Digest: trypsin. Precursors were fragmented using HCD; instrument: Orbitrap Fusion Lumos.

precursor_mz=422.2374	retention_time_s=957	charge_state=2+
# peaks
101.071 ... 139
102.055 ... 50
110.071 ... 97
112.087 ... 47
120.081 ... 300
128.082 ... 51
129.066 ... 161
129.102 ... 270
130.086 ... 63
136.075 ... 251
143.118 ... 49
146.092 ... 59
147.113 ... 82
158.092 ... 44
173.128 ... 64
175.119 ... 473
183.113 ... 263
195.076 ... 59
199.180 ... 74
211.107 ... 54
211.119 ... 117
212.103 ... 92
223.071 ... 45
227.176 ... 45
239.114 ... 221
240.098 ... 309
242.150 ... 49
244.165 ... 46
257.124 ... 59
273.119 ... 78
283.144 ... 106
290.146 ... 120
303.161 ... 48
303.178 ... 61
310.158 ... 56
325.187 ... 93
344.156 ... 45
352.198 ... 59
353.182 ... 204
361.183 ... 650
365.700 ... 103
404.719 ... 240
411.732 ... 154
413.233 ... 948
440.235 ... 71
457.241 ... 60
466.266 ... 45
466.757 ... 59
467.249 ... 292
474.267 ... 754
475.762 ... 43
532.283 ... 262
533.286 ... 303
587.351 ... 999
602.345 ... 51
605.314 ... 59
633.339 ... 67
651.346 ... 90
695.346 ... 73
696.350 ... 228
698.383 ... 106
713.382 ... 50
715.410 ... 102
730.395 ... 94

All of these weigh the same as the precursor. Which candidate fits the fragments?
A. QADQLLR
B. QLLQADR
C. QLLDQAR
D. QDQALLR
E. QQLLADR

Best fit: E
Tally of matched b and y ions: 2 for A, 5 for B, 3 for C, 2 for D and 7 for E.

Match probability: 99%
Annotation: 587.351 is y5 | 413.233 is precursor-H2O++ | 474.267 is y4 | 361.183 is y3 | 175.119 is y1 | 240.098 is b2-NH3 | 239.114 is b2-H2O | 353.182 is b3-NH3 | 101.071 is a1 | 290.146 is y2 | 698.383 is y6-NH3 | 715.410 is y6 | 651.346 is b6-H2O | 273.119 is y2-NH3 | 199.180 is internal LL-CO | 457.241 is y4-NH3 | 257.124 is b2 | 352.198 is b3-H2O | 242.150 is internal QL | 112.087 is imm R-NH3 | 344.156 is y3-NH3 | 227.176 is internal LL | 466.266 is b4-NH3 | 158.092 is y1-NH3